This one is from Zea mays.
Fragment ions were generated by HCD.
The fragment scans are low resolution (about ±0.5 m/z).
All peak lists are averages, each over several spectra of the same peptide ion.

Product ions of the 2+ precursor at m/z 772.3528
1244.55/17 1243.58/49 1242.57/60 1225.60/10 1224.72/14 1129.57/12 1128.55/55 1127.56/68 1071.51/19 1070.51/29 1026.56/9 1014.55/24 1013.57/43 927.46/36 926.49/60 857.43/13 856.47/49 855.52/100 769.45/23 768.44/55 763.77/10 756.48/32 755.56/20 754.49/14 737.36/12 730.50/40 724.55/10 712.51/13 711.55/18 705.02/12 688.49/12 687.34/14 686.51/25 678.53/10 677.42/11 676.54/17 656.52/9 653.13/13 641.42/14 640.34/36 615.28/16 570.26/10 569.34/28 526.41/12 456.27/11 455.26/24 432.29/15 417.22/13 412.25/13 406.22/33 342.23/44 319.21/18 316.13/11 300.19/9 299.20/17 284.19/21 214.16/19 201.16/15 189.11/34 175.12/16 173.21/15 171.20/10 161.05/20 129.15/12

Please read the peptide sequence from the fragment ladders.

In neutral form, the 2+ precursor at m/z 772.3528 has a mass of 1542.691 Da.

y series, reading in from the C-terminus, initial value water plus a proton (19.018):
y1 175.12: +156.10 = R
y3 319.21: +144.09 = a gap that fits G + S (order open)
y4 406.22: +87.01 = S
y5 569.34: +163.12 = Y
y6 640.34: +71.00 = A
y ion 768.44: +128.10 = a gap that fits K/Q, or A + G (order open)
y ion 855.52: +87.08 = S
y ion 926.49: +70.97 = A
y ion 1013.57: +87.08 = S
y ion 1070.51: +56.94 = G
y ion 1127.56: +57.05 = G
y ion 1242.57: +115.01 = D
From: last y ion; to: whole peptide (MH+); difference: 301.13 = a gap that fits D + W (order open)

The b series is read from the N-terminus and starts from a proton (1.007):
b2 189.11: +188.10 = a gap that fits G + M, or S + T (order open)
b4 417.22: +228.11 = a gap that fits D + L/I, or E + V, or M + P, or N + N (order open)

Given the precursor mass, the b ion at 189.11 and the y ion at 1242.57 break bonds that are 113.03 apart: L/I

Combined: [gap 188.10]LDGGSAS[gap 128.10]AYS[gap 144.09]R. These steps give only the mass of each gap. Any L could be I.

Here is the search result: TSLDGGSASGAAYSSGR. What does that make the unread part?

TS weighs 188.080, for the gap of 188.10.
GA weighs 128.059, for the gap of 128.10.
SG weighs 144.053, for the gap of 144.09.
Calculated mass 1542.691 Da; observed 1542.691 Da.

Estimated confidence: 99%
Marked peaks: 161.05 (a2), 171.20 (b2-H2O), 175.12 (y1), 189.11 (b2), 214.16 (y2-H2O), 284.19 (b3-H2O), 319.21 (y3), 406.22 (y4), 417.22 (b4), 569.34 (y5), 570.26 (y5 iso1), 640.34 (y6), 641.42 (y6 iso1), 768.44 (y8), 769.45 (y8 iso1), 855.52 (y9), 856.47 (y9 iso1), 926.49 (y10), 927.46 (y10 iso1), 1013.57 (y11), 1014.55 (y11 iso1), 1070.51 (y12), 1071.51 (y12 iso1), 1127.56 (y13), 1128.55 (y13 iso1), 1242.57 (y14), 1243.58 (y14 iso1)